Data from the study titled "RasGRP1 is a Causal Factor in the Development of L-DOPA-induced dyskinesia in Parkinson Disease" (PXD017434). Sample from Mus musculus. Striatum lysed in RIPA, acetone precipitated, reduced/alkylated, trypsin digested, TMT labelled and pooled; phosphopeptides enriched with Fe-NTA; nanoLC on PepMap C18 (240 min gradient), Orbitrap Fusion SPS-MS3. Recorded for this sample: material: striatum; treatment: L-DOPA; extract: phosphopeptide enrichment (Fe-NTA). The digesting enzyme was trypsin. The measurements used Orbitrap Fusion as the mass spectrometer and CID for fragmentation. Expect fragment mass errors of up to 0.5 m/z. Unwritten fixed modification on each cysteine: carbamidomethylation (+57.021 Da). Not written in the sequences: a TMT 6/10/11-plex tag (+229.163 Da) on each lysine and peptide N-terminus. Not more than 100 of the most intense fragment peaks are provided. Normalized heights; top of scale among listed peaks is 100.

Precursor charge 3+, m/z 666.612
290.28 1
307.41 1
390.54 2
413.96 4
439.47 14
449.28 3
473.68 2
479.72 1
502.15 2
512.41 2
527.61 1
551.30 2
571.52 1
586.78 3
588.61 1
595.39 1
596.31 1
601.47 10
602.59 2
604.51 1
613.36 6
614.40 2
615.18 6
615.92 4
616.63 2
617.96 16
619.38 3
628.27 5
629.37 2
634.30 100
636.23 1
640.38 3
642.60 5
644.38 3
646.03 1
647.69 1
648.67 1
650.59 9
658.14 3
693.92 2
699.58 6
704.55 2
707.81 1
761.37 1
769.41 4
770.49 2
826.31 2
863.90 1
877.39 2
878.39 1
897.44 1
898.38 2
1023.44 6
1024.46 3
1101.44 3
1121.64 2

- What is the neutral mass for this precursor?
  M = (m/z − 1.00728) × 3 = 1996.814 Da.

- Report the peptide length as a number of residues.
  Number of residues: 17.

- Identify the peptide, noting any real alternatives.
  GGQEPAGAGS[Phospho]PS[Phospho]PPEDR - 0.99

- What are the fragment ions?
  y7(2+)	439.47
b8(2+)	449.28
y8-H3PO4(2+)	473.68
y9(2+)	551.30
y10(2+)	586.78
b4	601.47
b4 13C	602.59
y5	613.36
y5 13C	614.40
y11(2+)	615.18
precursor-H3PO4(3+)	634.30
b12-H3PO4(2+)	644.38
y13-H3PO4(2+) or y12(2+)	650.59
y13(2+)	699.58
b6	769.41
b6 13C	770.49
y7	877.39
y7 13C	878.39
b10-H3PO4	1023.44
b10-H3PO4 13C	1024.46
y9	1101.44

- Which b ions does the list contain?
  b4, b6 and b8.